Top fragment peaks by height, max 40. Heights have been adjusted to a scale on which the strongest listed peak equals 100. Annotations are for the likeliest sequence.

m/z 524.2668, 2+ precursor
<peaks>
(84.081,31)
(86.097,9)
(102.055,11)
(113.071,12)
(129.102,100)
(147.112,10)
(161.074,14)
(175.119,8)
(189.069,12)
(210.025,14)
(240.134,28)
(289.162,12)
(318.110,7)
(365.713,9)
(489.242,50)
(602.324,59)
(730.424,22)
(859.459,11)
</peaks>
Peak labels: 175.119 = y1 +R, 289.162 = y2 +N, 489.242 = y4 +AE, 602.324 = y5 +I, 730.424 = y6 +K, 365.713 = y6++, 859.459 = y7 +E, 189.069 = b2 +GM, 318.110 = b3 +E, 161.074 = a2, 84.081 = imm. K-NH3, 86.097 = imm. L/I, 102.055 = imm. E
Peptide: GMEKIAENR
Probability correct: 99%
Molecular formula: C42H74N14O15S; Calculated monoisotopic mass: 1046.5179 Da; Backbone bonds with an ion: 6 of 8; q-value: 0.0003; Species: Arabidopsis thaliana; Neutral mass: 1046.519 Da; Stretches of unproven order: G1-M2, A6-E7

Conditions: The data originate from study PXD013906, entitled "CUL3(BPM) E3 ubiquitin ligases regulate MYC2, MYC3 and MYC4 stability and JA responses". The sample analysed here came from Arabidopsis thaliana. Experimental condition: material: seedlings; genotype: 35S:GFP-BPM6 overexpression; extract: co-immunoprecipitation. The proteins had been digested by trypsin. The experiment used Q Exactive as its mass spectrometer.